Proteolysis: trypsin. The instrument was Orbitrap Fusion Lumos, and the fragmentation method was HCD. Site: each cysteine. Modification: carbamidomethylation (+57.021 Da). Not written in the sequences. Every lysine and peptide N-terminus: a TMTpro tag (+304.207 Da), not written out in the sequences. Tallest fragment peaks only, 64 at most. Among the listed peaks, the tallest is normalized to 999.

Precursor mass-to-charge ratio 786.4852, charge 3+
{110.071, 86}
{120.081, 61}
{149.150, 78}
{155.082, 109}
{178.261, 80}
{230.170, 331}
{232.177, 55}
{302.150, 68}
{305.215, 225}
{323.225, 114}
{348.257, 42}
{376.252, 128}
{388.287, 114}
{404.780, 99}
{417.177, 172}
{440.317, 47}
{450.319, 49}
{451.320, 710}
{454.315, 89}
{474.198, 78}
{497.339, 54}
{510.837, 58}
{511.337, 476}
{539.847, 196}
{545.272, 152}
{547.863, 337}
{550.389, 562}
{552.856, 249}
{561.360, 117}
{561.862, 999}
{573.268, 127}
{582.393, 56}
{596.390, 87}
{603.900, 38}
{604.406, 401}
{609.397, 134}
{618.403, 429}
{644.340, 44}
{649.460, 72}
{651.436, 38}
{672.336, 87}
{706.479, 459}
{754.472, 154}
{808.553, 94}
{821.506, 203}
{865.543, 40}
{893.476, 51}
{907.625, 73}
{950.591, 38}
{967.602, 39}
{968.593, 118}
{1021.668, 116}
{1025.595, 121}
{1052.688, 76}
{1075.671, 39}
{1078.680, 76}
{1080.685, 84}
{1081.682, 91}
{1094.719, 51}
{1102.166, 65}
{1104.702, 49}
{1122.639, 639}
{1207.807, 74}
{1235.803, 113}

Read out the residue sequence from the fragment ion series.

Since the precursor at m/z 786.4852 has charge 3+, its neutral mass is 2356.434 Da.

y ladder, starting at 19.018 for water plus a proton, read from the C-terminus:
y1 451.320: +432.302 = K(+304.21)
y2 550.389: +99.069 = V
y3 649.460: +99.071 = V
y4 706.479: +57.019 = G
y5 821.506: +115.027 = D
y7 1025.595: +204.089 = a gap that fits F + G (order open)
y8 1122.639: +97.044 = P
Going from the last y ion to the whole peptide (MH+): 1234.80 = an unread stretch

b series (read from the N-terminus; start 1.007, a proton):
b1 376.252: +375.245 = A with the terminal +304.21
b2 808.553: +432.301 = K(+304.21)
b3 907.625: +99.072 = V
b4 1021.668: +114.043 = N
b6 1235.803: +214.135 = a gap that fits L/I + T (order open)

Partial sequence: AKVN[214.135]P[204.089]DGVVK.

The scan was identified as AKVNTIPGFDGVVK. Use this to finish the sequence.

TI accounts for the 214.135 gap (calc. 214.132).
GF accounts for the 204.089 gap (calc. 204.090).
Peptide mass: 2356.430 Da (calculated).

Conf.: 99%
Fragment ions: 561.862 -> b5++ | 451.320 -> y1+ | 1122.639 -> y8+ | 550.389 -> y2+ | 511.337 -> b4++ | 706.479 -> y4+ | 618.403 -> b6++ | 552.856 -> b5-H2O++ | 305.215 -> intact tag | 821.506 -> y5+ | 417.177 -> int(PGFD) | 609.397 -> b6-H2O++ | 376.252 -> b1+ | 573.268 -> int(PGFDGV) | 1025.595 -> y7+ | 1021.668 -> b4+ | 1235.803 -> b6+ | 155.082 -> int(PG) | 404.780 -> b2++ | 808.553 -> b2+ | 454.315 -> b3++ | 474.198 -> int(PGFDG) | 1207.807 -> a6+ | 907.625 -> b3+ | 649.460 -> y3+ | 302.150 -> int(PGF) | 120.081 -> imm F | 1104.702 -> b5-H2O+ | 348.257 -> a1+